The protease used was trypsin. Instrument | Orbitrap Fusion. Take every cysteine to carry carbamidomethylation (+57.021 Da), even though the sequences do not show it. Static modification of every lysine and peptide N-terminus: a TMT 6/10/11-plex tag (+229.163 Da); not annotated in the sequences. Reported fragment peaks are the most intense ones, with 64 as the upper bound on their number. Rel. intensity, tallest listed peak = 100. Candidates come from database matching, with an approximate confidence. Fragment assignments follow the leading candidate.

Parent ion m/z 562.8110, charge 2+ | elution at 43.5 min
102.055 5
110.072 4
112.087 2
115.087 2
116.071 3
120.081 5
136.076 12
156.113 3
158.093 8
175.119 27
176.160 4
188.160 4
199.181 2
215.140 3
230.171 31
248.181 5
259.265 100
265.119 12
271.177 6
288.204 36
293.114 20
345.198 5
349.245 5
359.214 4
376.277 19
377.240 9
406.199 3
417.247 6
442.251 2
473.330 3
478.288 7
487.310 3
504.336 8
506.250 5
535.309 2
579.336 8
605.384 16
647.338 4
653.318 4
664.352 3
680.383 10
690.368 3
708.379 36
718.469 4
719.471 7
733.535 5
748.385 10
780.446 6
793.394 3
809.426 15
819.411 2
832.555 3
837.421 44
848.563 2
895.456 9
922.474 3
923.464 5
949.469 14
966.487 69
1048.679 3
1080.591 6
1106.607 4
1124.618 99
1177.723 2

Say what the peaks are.
y1+ +R = 175.119; y2+ +L = 288.204; y3+ +E = 417.247; y5+ +TE = 647.338; y6+ +T = 748.385; b1+ +F = 377.240; b2+ +T = 478.288; b3+ +T = 579.336; b4+ +E = 708.379; b5+ +E = 837.421; y1-NH3+ = 158.093; y2-NH3+ = 271.177; b4-H2O+ = 690.368; b5-H2O+ = 819.411; a1+ = 349.245; a4+ = 680.383; a5+ = 809.426; parent+ = 1124.618; imm. E = 102.055; imm. R-NH3 = 112.087; imm. F = 120.081; tag ion = 230.171

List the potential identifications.
FTTEELR (99%)

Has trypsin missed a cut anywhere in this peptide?
Missed cleavages: none.